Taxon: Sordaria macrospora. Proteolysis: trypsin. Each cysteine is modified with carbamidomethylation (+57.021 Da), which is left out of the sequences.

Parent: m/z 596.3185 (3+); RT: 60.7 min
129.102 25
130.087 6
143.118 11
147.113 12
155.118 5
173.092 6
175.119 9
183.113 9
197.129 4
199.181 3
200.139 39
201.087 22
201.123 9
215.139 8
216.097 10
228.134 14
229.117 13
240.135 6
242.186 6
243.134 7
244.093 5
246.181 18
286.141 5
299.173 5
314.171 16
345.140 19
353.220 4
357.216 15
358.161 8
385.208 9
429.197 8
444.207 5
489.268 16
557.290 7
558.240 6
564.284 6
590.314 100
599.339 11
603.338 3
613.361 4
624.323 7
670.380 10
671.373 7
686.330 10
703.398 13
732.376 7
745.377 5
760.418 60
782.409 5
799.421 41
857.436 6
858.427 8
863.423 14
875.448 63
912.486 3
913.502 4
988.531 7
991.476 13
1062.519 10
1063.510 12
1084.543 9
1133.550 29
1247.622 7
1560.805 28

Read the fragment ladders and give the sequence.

The 3+ precursor at m/z 596.3185 corresponds to a neutral mass of 1785.934 Da.

y series, reading in from the C-terminus, initial value water plus a proton (19.018):
y1 147.113: +128.095 = K
y2 246.181: +99.068 = V
y4 489.268: +243.087 = a gap, perhaps D + Q, or E + N, or G + W
y5 590.314: +101.046 = T
y6 703.398: +113.084 = L/I
y7 760.418: +57.020 = G
y8 875.448: +115.030 = D
y9 988.531: +113.083 = L/I
From the final y ion to the whole peptide (MH+): 798.41 = a gap of unknown composition

From a start of one proton (1.007), the b ions read from the N-terminal end:
b2 242.186: +241.179 = a gap, perhaps K + L/I
b3 357.216: +115.030 = D
b5 599.339: +242.123 = a gap, perhaps E + L/I, or K + N
b6 670.380: +71.041 = A
b7 799.421: +129.041 = E
b 1084.543: +285.122 = a gap of unknown composition

Partial sequence: <gap 241.179>D<gap 242.123>AELDGLT<gap 243.087>VK. Leu and Ile weigh the same, so both are written L.

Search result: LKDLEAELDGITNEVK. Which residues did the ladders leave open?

The gap of 241.179 is LK, calculated 241.179.
The gap of 242.123 is LE, calculated 242.127.
The gap of 243.087 is NE, calculated 243.086.
Its calculated mass is 1785.936 Da, and the precursor gives 1785.934.

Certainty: near certain
Labelled peaks:
  129.102 y(1)-18
  130.087 y(1)-17
  147.113 y(1)
  173.092 int. EA-28
  197.129 int. IT-18
  201.087 int. EA
  201.123 int. DL-28
  215.139 int. IT
  216.097 int. TN
  229.117 int. DL
  242.186 b(2)
  243.134 int. LE
  244.093 int. NE
  246.181 y(2)
  286.141 int. LDG
  314.171 int. LEA
  345.140 int. TNE
  357.216 b(3)
  358.161 int. DLE
  429.197 int. DLEA
  444.207 int. TNEV
  489.268 y(4)
  590.314 y(5)
  599.339 b(5)
  670.380 b(6)
  703.398 y(6)
  760.418 y(7)
  799.421 b(7)
  857.436 y(8)-18
  858.427 y(8)-17
  875.448 y(8)
  988.531 y(9)
  1084.543 b(10)
Looks chimeric with: NLAELIAAQMEYHKR (3+), giving y(1) 175.119, b(2) 228.134, b(3) 299.173, y(4) 603.338, y(5) 732.376, y(6) 863.423, y(7) 991.476, y(8) 1062.519, y(9) 1133.550